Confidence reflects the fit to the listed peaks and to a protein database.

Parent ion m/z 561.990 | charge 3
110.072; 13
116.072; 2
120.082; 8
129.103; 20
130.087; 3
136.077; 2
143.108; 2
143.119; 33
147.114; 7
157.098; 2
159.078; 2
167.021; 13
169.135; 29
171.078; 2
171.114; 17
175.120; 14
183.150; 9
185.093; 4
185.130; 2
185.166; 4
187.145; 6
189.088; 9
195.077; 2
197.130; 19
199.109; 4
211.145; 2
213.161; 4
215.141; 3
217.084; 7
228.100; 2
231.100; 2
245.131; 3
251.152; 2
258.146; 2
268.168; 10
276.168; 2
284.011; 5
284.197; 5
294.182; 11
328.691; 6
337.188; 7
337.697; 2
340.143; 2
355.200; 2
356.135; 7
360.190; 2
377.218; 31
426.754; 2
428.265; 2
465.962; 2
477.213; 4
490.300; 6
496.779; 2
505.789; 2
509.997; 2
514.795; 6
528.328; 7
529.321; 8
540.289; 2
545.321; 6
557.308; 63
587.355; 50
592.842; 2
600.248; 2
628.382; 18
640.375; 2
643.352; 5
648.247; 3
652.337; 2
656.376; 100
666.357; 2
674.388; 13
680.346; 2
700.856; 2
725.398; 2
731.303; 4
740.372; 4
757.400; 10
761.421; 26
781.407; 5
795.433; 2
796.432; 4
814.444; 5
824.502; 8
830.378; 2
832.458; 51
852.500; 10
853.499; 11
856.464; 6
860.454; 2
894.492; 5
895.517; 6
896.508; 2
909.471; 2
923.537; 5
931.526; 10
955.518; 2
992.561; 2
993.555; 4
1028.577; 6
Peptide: RLSAEVPVASSPITTR (almost certain, 99%)
Modifications: none
Calculated mass: 1682.9315 Da
Intensity explained: 71%
Backbone bonds with an ion: 12 of 15
Measured neutral mass: 1682.948 Da
Residues whose order the peaks leave open: R1-A4
Ions assigned: 143.119 [VA-CO internal], 157.098 [SP-CO internal], 159.078 [SA internal], 169.135 [VP-CO internal], 171.114 [VA internal], 175.120 [y1], 183.150 [PI-CO internal], 185.093 [SP internal], 187.145 [IT-CO internal], 197.130 [VP internal], 211.145 [PI internal], 215.141 [IT internal], 258.146 [VAS internal], 268.168 [PVA internal], 276.168 [y2], 294.182 [y5++], 328.691 [b6++], 337.697 [y6++], 355.200 [PVAS internal], 360.190 [y3-NH3], 377.218 [y3], 426.754 [b8++], 428.265 [b4], 490.300 [y4], 496.779 [b10-H2O++], 505.789 [b10++], 514.795 [y10++], 557.308 [b5], 587.355 [y5], 628.382 [a6], 656.376 [b6], 674.388 [y6], 761.421 [y7], 814.444 [y8-H2O], 824.502 [a8], 832.458 [y8], 852.500 [b8], 853.499 [b8 13C], 923.537 [b9], 931.526 [y9], 992.561 [b10-H2O], 1028.577 [y10]

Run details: Organism of origin: Homo sapiens. Digestion: trypsin. Peptides were fragmented with HCD.